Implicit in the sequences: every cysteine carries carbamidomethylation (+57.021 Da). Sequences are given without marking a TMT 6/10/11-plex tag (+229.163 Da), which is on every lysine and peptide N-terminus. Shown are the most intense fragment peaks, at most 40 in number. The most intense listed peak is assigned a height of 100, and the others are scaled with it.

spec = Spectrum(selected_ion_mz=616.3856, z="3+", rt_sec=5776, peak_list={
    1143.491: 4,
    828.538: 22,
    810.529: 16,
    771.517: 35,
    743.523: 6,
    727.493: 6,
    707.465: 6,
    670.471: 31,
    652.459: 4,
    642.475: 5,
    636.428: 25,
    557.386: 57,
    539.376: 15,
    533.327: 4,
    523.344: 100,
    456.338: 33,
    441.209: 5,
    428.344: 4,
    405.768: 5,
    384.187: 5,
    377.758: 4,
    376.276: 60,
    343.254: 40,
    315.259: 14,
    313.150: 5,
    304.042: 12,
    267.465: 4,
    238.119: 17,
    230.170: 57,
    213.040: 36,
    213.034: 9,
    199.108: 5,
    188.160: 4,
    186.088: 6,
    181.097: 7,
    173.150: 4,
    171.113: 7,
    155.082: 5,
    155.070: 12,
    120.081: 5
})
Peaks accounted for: 120.081 -> F immonium; 155.082 -> int. GP; 171.113 -> int. PT-CO; 181.097 -> int. PT-H2O; 186.088 -> int. NA; 199.108 -> int. PT; 230.170 -> intact tag; 313.150 -> int. PTN; 315.259 -> a1; 343.254 -> b1; 376.276 -> y1; 384.187 -> int. PTNA; 428.344 -> a2; 456.338 -> b2; 523.344 -> y2; 539.376 -> b3-H2O; 557.386 -> b3; 636.428 -> y3; 642.475 -> a4; 652.459 -> b4-H2O; 670.471 -> b4; 707.465 -> y4; 743.523 -> a5; 771.517 -> b5; 810.529 -> b6-H2O; 828.538 -> b6
Best match: IITLTGPTNAIFK (99%)
Chemical formula: C81[13C]8H149N17[15N]2O22 | Calculated mass: 1846.1334 Da | Explained intensity: 82% | Bond coverage: 10 of 12 | Protein: Poly(rC)-binding protein 1 (Pcbp1, P60335) | Residues the ladder does not order: P7-N9

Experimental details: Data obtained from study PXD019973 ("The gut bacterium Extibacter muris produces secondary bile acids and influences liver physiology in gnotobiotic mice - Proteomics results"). Organism(s): Mus musculus. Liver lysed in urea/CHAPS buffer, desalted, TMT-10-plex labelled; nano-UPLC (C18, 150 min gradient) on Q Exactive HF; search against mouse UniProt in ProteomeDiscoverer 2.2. Experimental condition: material: liver. The digest was prepared with trypsin. Instrument = Q Exactive HF.